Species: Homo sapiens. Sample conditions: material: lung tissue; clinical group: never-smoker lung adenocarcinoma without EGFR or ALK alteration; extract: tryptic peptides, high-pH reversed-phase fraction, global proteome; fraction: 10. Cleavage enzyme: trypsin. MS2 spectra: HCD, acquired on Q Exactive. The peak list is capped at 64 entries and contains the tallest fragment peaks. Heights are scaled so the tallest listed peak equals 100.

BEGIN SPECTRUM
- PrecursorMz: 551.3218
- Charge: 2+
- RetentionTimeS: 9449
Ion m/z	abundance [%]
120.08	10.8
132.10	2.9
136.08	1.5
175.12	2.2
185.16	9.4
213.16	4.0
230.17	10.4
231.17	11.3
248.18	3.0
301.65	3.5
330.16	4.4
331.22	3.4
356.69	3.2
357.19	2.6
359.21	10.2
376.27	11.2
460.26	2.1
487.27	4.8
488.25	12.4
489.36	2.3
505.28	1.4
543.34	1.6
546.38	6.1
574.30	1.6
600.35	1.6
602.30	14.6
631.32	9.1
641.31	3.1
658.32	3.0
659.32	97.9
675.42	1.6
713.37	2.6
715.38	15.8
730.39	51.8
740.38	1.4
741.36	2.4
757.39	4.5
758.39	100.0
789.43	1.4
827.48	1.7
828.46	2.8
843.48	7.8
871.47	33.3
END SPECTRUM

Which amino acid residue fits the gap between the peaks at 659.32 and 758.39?
The observed gap, 99.07, agrees with the residue mass of valine (V), 99.07.

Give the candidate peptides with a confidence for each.
* (tmt)-EENGVLVL [very strong]

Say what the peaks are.
758.39 [b5]; 659.32 [b4]; 730.39 [a5]; 871.47 [b6]; 602.30 [b3]; 488.25 [b2]; 231.17 [y2]; 230.17 [whole tag]; 359.21 [b1]; 631.32 [a4]; 843.48 [a6]; 213.16 [y2-H2O]; 331.22 [a1]; 641.31 [b4-H2O]; 132.10 [y1]; 741.36 [b5-NH3]; 460.26 [a2]; 574.30 [a3]; 740.38 [b5-H2O]

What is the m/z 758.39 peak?
Peak m/z 758.39 -> b5: the first 5 residues (EENGV), charge 1+.

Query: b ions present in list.
b1, b2, b3, b4, b5 and b6.